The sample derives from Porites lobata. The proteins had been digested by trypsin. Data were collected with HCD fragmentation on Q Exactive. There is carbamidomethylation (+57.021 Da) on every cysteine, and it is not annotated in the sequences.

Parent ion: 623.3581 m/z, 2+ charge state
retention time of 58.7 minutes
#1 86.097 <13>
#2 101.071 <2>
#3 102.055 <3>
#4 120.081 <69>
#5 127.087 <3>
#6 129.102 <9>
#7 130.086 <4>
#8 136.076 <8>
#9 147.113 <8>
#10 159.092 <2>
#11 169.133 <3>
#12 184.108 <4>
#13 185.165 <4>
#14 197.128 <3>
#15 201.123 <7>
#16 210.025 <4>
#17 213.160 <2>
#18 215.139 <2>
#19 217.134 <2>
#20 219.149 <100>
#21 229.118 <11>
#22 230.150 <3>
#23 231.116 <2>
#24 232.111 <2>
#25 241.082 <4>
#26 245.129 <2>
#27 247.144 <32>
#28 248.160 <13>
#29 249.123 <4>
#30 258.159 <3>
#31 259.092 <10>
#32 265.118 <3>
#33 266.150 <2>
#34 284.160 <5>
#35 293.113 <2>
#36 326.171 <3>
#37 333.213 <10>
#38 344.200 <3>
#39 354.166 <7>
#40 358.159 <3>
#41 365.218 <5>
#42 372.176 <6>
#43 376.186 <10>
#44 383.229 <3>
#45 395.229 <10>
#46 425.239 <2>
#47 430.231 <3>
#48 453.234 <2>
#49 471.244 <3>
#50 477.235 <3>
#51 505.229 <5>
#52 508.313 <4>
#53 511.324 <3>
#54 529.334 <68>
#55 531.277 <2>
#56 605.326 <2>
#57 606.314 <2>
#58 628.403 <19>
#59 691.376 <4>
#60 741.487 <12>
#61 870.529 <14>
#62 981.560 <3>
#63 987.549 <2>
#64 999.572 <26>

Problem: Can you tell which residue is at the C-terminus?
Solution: Lysine, written K.

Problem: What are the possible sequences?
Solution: FVEEIVPVSVK (near certain)

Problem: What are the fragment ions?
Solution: [(86.10, "imm. L/I"), (102.06, "imm. E"), (120.08, "imm. F"), (129.10, "y1-H2O"), (130.09, "y1-NH3"), (147.11, "y1"), (169.13, "internal VP-CO"), (185.17, "internal IV-CO"), (197.13, "internal VP"), (201.12, "internal VE-CO"), (213.16, "internal IV"), (219.15, "a2"), (229.12, "internal VE"), (241.08, "internal EE-H2O"), (247.14, "b2"), (259.09, "internal EE"), (266.15, "internal PVS-H2O"), (284.16, "internal PVS"), (333.21, "y3"), (354.17, "internal EEI-H2O"), (358.16, "internal VEE"), (372.18, "internal EEI"), (376.19, "b3"), (383.23, "internal VPVS"), (471.24, "internal VEEI"), (477.24, "a4"), (505.23, "b4"), (511.32, "y5-H2O"), (529.33, "y5"), (628.40, "y6"), (741.49, "y7"), (870.53, "y8"), (981.56, "y9-H2O"), (999.57, "y9")]

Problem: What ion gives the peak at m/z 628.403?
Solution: The signal at m/z 628.403 is annotated y6: the last 6 residues (VPVSVK), charge 1+.

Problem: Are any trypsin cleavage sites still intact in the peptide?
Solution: Zero missed sites.

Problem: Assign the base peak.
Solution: m/z 219.149: a2, the first 2 residues (FV), charge 1+, minus CO.

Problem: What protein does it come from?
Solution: SAM-dependent methyltransferase TRM5/TYW2-type domain-containing protein (PLOB_00008701, A0ABN8QSI3), residues 611 to 621.